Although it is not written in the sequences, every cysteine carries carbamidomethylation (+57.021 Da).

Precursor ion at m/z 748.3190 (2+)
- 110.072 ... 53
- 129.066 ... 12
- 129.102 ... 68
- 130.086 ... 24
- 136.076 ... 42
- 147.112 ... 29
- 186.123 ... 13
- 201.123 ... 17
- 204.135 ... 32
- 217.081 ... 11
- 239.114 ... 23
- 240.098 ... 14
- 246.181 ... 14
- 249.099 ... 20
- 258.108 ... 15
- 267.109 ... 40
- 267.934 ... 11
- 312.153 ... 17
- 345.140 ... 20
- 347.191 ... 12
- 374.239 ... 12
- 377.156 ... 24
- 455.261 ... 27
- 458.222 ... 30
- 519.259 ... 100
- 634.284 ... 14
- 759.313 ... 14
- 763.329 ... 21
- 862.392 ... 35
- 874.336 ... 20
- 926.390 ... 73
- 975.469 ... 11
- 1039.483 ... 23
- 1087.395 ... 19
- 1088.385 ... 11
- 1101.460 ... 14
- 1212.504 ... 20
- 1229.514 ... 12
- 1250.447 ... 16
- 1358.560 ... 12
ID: no confident match
Precursor neutral mass: 1494.623 Da
Seems to contain ions of: LSEQIYEDPM[+15.9949]QK, charge 2, m/z 748.85; its peaks: y1 147.11 | b2 201.12 | b4 458.22 | y4 519.26 | y5 634.28 | y6 763.33 | y7 926.39 | y8 1039.48

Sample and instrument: The study covers Macaca mulatta and Rattus norvegicus. Sample details: material: dorsolateral prefrontal cortex; time: 15.5 years of age; age group: young; extract: heat-stable fraction, total lysate (unenriched). Proteins were subjected to digestion with trypsin. MS instrument: Q Exactive.